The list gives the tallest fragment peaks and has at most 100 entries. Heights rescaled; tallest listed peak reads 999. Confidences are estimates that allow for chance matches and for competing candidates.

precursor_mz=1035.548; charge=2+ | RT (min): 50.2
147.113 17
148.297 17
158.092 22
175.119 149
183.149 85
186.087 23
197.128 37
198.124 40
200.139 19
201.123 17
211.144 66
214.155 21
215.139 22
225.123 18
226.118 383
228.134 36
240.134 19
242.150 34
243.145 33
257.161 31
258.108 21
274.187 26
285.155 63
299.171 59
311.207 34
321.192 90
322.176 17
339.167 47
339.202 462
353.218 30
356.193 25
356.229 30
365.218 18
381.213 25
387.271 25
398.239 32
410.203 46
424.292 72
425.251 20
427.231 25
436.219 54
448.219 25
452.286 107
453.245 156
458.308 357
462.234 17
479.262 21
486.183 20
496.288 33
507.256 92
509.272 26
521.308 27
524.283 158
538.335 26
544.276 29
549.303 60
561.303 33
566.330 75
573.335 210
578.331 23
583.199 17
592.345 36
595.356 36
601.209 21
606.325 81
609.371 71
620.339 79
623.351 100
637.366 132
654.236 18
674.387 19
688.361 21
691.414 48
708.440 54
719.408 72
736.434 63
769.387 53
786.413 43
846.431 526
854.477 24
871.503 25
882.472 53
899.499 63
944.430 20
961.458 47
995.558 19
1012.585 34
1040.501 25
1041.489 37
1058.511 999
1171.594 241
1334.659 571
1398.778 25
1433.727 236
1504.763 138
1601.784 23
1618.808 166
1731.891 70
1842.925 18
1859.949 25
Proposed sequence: LPQLNAVYIPDGTDDALVR
P(correct): 99%
Close rivals: none found
PTMs: none
Molecular formula: C92H148N24O30
Intensity explained: 86%
Cleavages seen: 16 of 18
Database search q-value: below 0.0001
Measured neutral mass: 2069.081 Da
Stretches of unproven order: L1-P2, G12-T13
Peaks accounted for: 175.119 (y1 +R) | 274.187 (y2 +V) | 387.271 (y3 +L) | 458.308 (y4 +A) | 573.335 (y5 +D) | 688.361 (y6 +D) | 846.431 (y8 +GT) | 961.458 (y9 +D) | 1058.511 (y10 +P) | 1171.594 (y11 +I) | 1334.659 (y12 +Y) | 1433.727 (y13 +V) | 1504.763 (y14 +A) | 1618.808 (y15 +N) | 1731.891 (y16 +L) | 1859.949 (y17 +Q) | 211.144 (b2 +LP) | 339.202 (b3 +Q) | 452.286 (b4 +L) | 566.330 (b5 +N) | 637.366 (b6 +A) | 736.434 (b7 +V) | 899.499 (b8 +Y) | 1012.585 (b9 +I) | 158.092 (y1-NH3) | 257.161 (y2-NH3) | 944.430 (y9-NH3) | 1040.501 (y10-H2O) | 1041.489 (y10-NH3) | 1601.784 (y15-NH3) | 1842.925 (y17-NH3) | 321.192 (b3-H2O) | 322.176 (b3-NH3) | 549.303 (b5-NH3) | 620.339 (b6-NH3) | 719.408 (b7-NH3) | 882.472 (b8-NH3) | 995.558 (b9-NH3) | 183.149 (a2) | 311.207 (a3) | 424.292 (a4) | 538.335 (a5) | 609.371 (a6) | 708.440 (a7) | 871.503 (a8) | 186.087 (internal-NA) | 198.124 (internal-PQ-CO) | 200.139 (internal-LN-CO) | 214.155 (internal-QL-CO) | 226.118 (internal-PQ) | 228.134 (internal-LN) | 242.150 (internal-QL) | 285.155 (internal-NAV) | 299.171 (internal-LNA) | 356.193 (internal-QLN) | 398.239 (internal-LNAV) | 427.231 (internal-QLNA) | 448.219 (internal-NAVY) | 453.245 (internal-PQLN) | 486.183 (internal-PDGTD) | 524.283 (internal-PQLNA) | 601.209 (internal-PDGTDD) | 623.351 (internal-PQLNAV)

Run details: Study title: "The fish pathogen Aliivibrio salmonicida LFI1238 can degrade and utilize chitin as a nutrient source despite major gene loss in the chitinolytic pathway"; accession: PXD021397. The sample is from Aliivibrio salmonicida LFI1238. The study tests whether the fish pathogen Aliivibrio salmonicida LFI1238 can degrade and use chitin despite gene decay in its chitinolytic pathway. Proteomics was done on cultures grown on beta-chitin as the sole carbon source, split into supernatant, cell pellet and substrate-bound fractions, to detect the chitinase and lytic polysaccharide monooxygenases. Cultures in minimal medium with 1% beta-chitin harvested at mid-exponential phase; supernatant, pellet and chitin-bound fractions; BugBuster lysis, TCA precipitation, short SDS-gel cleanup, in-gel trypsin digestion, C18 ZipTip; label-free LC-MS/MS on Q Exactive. Experimental condition: strain: LFI1238; medium: minimal medium with 1% beta-chitin as sole carbon source; time: mid-exponential phase. Proteolysis: trypsin. MS instrument: Q Exactive | fragmentation: HCD.